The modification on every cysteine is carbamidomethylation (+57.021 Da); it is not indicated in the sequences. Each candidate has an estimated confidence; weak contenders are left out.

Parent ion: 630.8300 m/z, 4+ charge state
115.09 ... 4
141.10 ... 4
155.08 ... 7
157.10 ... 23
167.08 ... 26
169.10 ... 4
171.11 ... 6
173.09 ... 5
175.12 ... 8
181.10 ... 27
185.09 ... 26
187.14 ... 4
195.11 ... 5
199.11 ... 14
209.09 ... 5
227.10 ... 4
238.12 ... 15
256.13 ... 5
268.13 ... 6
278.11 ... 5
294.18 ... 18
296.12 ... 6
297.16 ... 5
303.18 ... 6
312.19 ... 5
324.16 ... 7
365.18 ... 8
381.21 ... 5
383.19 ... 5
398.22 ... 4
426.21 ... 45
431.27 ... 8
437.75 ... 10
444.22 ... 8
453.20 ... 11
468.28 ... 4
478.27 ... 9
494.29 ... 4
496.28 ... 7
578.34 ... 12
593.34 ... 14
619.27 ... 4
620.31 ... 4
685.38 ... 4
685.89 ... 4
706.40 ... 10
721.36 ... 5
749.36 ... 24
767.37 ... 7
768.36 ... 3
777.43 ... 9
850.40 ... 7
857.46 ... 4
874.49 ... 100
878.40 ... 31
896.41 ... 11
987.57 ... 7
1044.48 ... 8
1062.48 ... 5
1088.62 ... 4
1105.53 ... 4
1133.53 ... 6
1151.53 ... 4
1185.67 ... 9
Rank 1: EASRPPEEPSAPSPTLPAQFKQR
Probability: 90%
Alternatives: none
PTMs: none
Calculated monoisotopic mass: 2519.2769 Da
Precursor error: +5.6 ppm
Explained intensity: 84%
Backbone bonds with an ion: 14 of 22
From protein: Negative elongation factor A (NELFA, Q9H3P2)
Location: 351-373
Protein's organism: Homo sapiens
Stretches of unproven order: E1-R4, P5-E7, P9-A11, P12-S13
Fragment ions:
- 175.12: y1
- 303.18: y2
- 431.27: y3
- 578.34: y4
- 706.40: y5
- 777.43: y6
- 874.49: y7
- 437.75: y7^2
- 987.57: y8
- 494.29: y8^2
- 1088.62: y9
- 1185.67: y10
- 593.34: y10^2
- 685.38: y12^2
- 444.22: b4
- 767.37: b7
- 896.41: b8
- 1151.53: b11
- 857.46: y7-NH3
- 426.21: b4-H2O
- 749.36: b7-H2O
- 878.40: b8-H2O
- 1062.48: b10-H2O
- 1133.53: b11-H2O
- 173.09: a2
- 141.10: internal-AP-CO
- 157.10: internal-PS-CO
- 167.08: internal-PS-H2O
- 169.10: internal-AP
- 171.11: internal-PT-CO
- 181.10: internal-PT-H2O
- 185.09: internal-PS
- 195.11: internal-PP
- 199.11: internal-PT
- 238.12: internal-PSA-H2O
- 256.13: internal-PSA
- 294.18: internal-PTL-H2O
- 297.16: internal-PAQ
- 312.19: internal-PTL
- 324.16: internal-PPE
- 383.19: internal-PSPT
- 453.20: internal-PPEE
- 496.28: internal-PSPTL
- 685.89: y12^2 M+1

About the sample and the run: The biological source of the sample is Homo sapiens. The proteins were cleaved with trypsin. Method used for fragmentation: HCD.